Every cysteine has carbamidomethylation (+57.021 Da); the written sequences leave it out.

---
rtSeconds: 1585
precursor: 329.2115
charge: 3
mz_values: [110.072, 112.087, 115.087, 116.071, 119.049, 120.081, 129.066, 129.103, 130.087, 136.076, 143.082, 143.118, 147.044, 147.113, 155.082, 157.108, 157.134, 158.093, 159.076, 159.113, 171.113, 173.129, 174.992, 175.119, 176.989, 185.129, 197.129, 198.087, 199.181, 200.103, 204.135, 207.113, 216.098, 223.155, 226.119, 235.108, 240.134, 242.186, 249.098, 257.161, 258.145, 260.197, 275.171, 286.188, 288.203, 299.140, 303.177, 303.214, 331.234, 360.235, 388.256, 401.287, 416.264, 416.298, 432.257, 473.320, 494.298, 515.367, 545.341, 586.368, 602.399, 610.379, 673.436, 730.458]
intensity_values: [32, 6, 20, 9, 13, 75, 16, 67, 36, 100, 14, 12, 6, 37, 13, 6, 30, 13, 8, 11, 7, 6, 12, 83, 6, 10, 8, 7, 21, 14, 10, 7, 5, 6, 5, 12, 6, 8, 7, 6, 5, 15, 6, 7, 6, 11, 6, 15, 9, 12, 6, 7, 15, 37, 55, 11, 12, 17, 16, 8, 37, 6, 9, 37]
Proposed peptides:
1. LAAGASVLKR [99%]
Modified residues: none
Molecular formula: C43H80N14O12
Monoisotopic mass: 984.6080 Da
Precursor mass error: +4.7 ppm
Share of listed intensity explained: 30%
Order not fixed by the main ion series: L1-A2
Explained peaks: 112.09 is imm. R-NH3 | 157.11 is y(1)-H2O | 157.13 is a(2) | 158.09 is y(1)-NH3 | 175.12 is y(1) | 185.13 is b(2) | 198.09 is internal GAS-H2O | 200.10 is internal AAG | 216.10 is internal GAS | 240.13 is internal ASV-H2O | 258.15 is internal ASV | 286.19 is y(2)-NH3 | 303.21 is y(2) | 416.30 is y(3) | 515.37 is y(4) | 602.40 is y(5) | 673.44 is y(6) | 730.46 is y(7)

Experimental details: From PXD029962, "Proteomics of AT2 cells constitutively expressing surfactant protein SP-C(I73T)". Species sampled: Mus musculus. Sample details: strain: C57BL/6J; material: isolated lung alveolar type 2 cells; genotype: Sftpc I73T knock-in (I73T/CreERT). The protease here was trypsin. Instrument: Q Exactive HF (fragmentation by HCD).